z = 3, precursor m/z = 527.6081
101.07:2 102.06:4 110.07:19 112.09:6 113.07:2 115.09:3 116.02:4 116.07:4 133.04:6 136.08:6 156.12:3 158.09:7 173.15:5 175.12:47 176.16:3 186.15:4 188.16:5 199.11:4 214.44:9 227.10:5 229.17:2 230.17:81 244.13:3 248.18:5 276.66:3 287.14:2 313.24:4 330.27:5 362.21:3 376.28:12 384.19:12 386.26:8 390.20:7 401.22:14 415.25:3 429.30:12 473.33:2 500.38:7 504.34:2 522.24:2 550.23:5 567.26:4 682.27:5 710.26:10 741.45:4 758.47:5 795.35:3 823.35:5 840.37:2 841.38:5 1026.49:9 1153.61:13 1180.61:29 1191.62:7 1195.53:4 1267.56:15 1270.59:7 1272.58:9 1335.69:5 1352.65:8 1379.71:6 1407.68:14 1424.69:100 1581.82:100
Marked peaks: y1+ 175.12, y3+ 401.22, y4+ 758.47, y7+ 1191.62, b1+ 390.20, b2+ 550.23, b3+ 710.26, b4+ 823.35, b5+ 1180.61, y1-NH3+ 158.09, y2-NH3+ 287.14, y3-NH3+ 384.19, y4-NH3+ 741.45, a1+ 362.21, a2+ 522.24, a3+ 682.27, a4+ 795.35, immonium E 102.06, immonium R-NH3 112.09, immonium C(cam) 133.04, whole tag 230.17
Putative peptide: [+229.1629]-C[+57.0215]C[+57.0215]C[+57.0215]IK[+229.1629]PER (99%)
Modified residues: a TMT 6/10/11-plex tag on the N-terminus, carbamidomethylation on C1, carbamidomethylation on C2, carbamidomethylation on C3 and a TMT 6/10/11-plex tag on K5
Elemental formula: C59[13C]8H115N17[15N]2O18S3
Mass error: -0.9 ppm
Share of listed intensity explained: 37%
Source protein: Palmitoyltransferase ZDHHC7 (ZDHHC7, Q9NXF8)
Observed mass: 1579.802 Da
Order not fixed by the main ion series: P6-E7

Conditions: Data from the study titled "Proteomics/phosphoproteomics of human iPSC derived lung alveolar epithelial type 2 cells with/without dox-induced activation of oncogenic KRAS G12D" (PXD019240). Source organism: Homo sapiens. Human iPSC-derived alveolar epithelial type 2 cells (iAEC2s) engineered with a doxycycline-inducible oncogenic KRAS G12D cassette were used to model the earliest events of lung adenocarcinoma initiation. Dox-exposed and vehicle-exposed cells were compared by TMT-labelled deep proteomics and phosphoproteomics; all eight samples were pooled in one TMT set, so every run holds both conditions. Sample details: strain: iPSC line with NKX2-1 GFP and SFTPC tdTomato reporters; material: iPSC-derived alveolar epithelial type 2 cells; genotype: doxycycline-inducible KRAS G12D in AAVS1; extract: whole proteome; tmt mix: doxycycline vs vehicle. The protease used was trypsin. Measured on Q Exactive HF-X. Fragment m/z values are singly charged equivalents where a charge could be assigned, and as recorded otherwise.